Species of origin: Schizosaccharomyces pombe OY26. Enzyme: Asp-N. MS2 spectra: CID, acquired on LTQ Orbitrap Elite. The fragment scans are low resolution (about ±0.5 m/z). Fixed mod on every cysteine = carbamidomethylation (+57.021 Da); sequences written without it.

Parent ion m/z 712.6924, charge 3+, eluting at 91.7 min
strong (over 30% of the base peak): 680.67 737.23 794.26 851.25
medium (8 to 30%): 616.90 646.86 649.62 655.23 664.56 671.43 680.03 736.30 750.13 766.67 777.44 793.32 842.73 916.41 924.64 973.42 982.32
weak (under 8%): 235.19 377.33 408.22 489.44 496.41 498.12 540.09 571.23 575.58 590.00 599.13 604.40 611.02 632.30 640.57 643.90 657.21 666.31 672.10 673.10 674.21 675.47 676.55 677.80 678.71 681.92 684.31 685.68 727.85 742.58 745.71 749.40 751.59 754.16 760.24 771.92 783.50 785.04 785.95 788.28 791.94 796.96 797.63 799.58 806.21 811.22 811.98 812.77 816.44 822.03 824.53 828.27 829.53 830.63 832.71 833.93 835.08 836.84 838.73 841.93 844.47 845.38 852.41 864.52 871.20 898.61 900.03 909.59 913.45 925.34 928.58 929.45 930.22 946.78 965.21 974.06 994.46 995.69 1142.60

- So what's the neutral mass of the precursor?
  The expression (m/z − 1.00728) × 3 evaluates to 2135.055 Da.

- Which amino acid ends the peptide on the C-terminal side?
  K, lysine.

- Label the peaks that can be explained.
  y17+++ (616.90); y6 (649.62); y18+++ (655.23); y13++ (680.67); y14++ (737.23); b6 (777.44); y15++ (794.26); y16++ (851.25); y8 (864.52); y17++ (924.64); y18-H2O++ (973.42); y18++ (982.32)

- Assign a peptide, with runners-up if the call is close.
  (+42.01)-MDFNNIPLATIKSSDDKGK 0.99